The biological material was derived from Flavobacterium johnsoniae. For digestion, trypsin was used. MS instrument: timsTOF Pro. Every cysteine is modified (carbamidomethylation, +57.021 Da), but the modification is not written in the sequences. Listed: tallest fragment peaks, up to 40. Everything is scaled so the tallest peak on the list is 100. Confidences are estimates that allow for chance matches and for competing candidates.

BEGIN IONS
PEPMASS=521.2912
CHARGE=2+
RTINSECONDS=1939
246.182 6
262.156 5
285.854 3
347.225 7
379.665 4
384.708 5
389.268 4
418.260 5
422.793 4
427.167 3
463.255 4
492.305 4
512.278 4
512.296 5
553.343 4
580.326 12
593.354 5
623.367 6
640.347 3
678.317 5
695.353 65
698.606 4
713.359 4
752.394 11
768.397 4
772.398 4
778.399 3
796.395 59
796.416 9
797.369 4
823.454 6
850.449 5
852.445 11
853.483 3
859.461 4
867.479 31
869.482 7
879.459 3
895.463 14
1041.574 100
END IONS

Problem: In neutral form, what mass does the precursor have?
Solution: 1040.568 Da, which is the difference m/z − 1.00728 multiplied by 2.

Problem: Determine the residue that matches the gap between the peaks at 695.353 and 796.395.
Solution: The gap is 101.042, which matches threonine (T), residue mass 101.048.

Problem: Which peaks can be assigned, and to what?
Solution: y2 at 246.182, y3 at 347.225, a3 at 389.268, precursor-H2O++ at 512.278, b4 at 580.326, b5-NH3 at 678.317, b5 at 695.353, y6 at 772.398, b6-H2O at 778.399, b6 at 796.395, a7 at 867.479, b7 at 895.463, precursor at 1041.574

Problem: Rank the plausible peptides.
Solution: RLFYDTVK
How sure: 98%
Next best: none close

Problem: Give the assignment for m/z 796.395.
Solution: m/z 796.395 is identified as b6, representing the first 6 residues (RLFYDT), charge 1+.

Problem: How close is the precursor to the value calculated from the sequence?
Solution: The calculated m/z comes out at 521.2900, for an error of +2.3 ppm.

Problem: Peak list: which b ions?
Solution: b4, b5, b6 and b7.

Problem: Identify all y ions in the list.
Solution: y2, y3 and y6.